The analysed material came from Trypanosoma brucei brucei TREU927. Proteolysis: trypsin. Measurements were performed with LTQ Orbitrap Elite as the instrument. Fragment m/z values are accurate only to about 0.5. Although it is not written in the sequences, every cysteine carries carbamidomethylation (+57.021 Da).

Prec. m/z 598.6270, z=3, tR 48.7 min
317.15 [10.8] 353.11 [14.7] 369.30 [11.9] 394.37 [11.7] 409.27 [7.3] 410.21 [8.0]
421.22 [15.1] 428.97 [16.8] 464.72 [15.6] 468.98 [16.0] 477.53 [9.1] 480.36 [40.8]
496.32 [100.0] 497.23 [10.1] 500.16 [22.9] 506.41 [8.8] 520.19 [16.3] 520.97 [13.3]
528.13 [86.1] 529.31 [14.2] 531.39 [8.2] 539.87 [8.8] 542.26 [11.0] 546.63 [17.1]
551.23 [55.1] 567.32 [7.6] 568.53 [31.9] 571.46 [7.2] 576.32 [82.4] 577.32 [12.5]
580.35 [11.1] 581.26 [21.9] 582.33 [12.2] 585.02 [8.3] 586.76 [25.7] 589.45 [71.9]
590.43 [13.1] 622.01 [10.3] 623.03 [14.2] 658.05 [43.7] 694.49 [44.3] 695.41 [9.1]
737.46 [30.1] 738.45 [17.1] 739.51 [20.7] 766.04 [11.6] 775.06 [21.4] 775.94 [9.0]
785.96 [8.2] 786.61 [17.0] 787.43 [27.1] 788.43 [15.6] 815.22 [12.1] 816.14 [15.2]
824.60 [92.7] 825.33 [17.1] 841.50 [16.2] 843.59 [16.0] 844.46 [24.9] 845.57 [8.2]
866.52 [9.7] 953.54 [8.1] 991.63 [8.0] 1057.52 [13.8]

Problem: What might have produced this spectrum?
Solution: RCTLYFSEWAYAVK
How sure: confident

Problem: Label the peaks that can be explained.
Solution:
317.15 b2 or y3
369.30 y6++
421.22 b6++
464.72 b7++
477.53 y8++
480.36 y4
531.39 b4
551.23 y9++ or y5
658.05 b10++
694.49 b5
695.41 b5 iso1
737.46 y6
738.45 y6 iso1
739.51 b11++ or y12++
766.04 b12-H2O++
775.06 b12++
824.60 b13++
841.50 b6
866.52 y7
953.54 y8
1057.52 b8

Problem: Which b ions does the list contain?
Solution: b4, b5, b6, b7, b8, b10, b12 and b13.